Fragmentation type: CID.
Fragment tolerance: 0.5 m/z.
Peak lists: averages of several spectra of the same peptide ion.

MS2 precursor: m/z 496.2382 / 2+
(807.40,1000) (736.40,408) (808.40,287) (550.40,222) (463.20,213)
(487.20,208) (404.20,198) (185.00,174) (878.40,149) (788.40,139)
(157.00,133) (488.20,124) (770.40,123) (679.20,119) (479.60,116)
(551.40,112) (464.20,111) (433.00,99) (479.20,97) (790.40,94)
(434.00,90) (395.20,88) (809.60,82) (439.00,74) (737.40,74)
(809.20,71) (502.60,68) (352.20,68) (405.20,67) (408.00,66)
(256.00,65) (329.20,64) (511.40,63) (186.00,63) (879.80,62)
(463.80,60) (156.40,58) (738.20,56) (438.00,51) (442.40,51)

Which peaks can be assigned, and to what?
463.20 = y(5), 550.40 = y(6), 679.20 = y(7), 736.40 = y(8), 807.40 = y(9), 404.20 = y(9) 2+, 878.40 = y(10), 185.00 = b(2), 256.00 = b(3), 442.40 = b(5), 788.40 = b(9), 790.40 = y(9)-NH3, 511.40 = b(6)-H2O, 770.40 = b(9)-H2O, 157.00 = a(2), 487.20 = parent-H2O 2+, 737.40 = y(8) isotope, 808.40 = y(9) isotope

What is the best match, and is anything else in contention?
IAAGESGSDGK
Reliability: 0.99
Close rivals: none found

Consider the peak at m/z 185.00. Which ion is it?
What appears at m/z 185.00 is b(2), namely the first 2 residues (IA), charge 1+.

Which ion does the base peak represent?
The peak at m/z 807.40 belongs to y(9), i.e. the last 9 residues (AGESGSDGK), charge 1+.